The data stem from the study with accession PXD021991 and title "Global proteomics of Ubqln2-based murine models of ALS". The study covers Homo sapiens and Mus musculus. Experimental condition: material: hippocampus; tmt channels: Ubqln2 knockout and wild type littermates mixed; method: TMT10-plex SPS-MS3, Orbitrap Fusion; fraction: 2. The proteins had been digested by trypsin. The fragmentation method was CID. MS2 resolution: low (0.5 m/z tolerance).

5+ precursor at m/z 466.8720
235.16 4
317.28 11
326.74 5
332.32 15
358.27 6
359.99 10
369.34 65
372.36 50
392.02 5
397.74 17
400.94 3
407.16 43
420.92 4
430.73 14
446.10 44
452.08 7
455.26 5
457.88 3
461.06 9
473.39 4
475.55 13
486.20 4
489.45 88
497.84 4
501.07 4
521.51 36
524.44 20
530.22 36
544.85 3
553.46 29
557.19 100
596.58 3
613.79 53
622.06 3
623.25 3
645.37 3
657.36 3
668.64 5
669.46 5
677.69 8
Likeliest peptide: (+229.16)-ERVEPHQLAIDRPSPK(+229.16)
Assignment confidence: 98%
PTMs: a TMT 6/10/11-plex tag on the N-terminus and a TMT 6/10/11-plex tag on K16 | Calculated monoisotopic mass: 2329.3272 Da | Precursor error: -1.5 ppm | Matched intensity: 62% | Backbone bonds with an ion: 7 of 15 | Protein: Alpha-tubulin N-acetyltransferase 1 (Atat1, Q8K341) | Organism: Mus musculus | Observed mass: 2329.324 Da
Peak identities:
473.39  y2+
657.36  y4+
521.51  y7++
557.19  y8++
613.79  y9++
530.22  y12+++
372.36  b4++
489.45  b6++
553.46  b7++
645.37  b9++
430.73  b9+++
358.27  y1-H2O+
407.16  b8+++ or y5++